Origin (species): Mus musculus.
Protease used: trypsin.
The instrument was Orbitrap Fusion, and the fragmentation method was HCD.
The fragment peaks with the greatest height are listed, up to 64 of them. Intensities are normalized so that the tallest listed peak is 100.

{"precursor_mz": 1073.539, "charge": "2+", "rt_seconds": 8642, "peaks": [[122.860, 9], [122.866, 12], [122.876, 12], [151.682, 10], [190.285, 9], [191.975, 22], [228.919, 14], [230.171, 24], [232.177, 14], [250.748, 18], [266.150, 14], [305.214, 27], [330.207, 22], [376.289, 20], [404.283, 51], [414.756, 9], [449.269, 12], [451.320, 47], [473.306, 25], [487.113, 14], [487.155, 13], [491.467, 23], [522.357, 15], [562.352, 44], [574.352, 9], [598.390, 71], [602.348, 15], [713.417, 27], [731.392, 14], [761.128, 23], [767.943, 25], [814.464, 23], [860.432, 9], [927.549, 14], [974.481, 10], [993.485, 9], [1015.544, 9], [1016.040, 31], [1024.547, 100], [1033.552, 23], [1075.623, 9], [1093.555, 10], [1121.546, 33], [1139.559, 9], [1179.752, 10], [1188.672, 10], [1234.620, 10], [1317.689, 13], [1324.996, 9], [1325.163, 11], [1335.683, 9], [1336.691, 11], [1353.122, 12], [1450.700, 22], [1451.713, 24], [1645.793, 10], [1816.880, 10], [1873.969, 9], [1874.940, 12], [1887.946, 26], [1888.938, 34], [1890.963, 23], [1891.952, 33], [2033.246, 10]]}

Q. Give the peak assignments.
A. 451.320 = y1+, 598.390 = y2+, 713.417 = y3+, 814.464 = y4+, 927.549 = y5+, 404.283 = b1+, 473.306 = b2-H3PO4+, 602.348 = b3-H3PO4+, 731.392 = b4-H3PO4+, 860.432 = b5-H3PO4+, 974.481 = b6-H3PO4+, 1121.546 = b7-H3PO4+, 1234.620 = b8-H3PO4+, 1335.683 = b9-H3PO4+, 1450.700 = b10-H3PO4+, 376.289 = a1+, 1024.547 = precursor-H3PO4++, 305.214 = intact tag, 1336.691 = b9-H3PO4+ isotope, 1451.713 = b10-H3PO4+ isotope

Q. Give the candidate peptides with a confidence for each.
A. (tmtpro)-VS(ph)EEENFLTDFK(tmtpro) (99%)

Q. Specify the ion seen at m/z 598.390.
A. m/z 598.390 is assigned as y2+, that is, the last 2 residues (FK), charge 1+.

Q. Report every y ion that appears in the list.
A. y1, y2, y3, y4 and y5.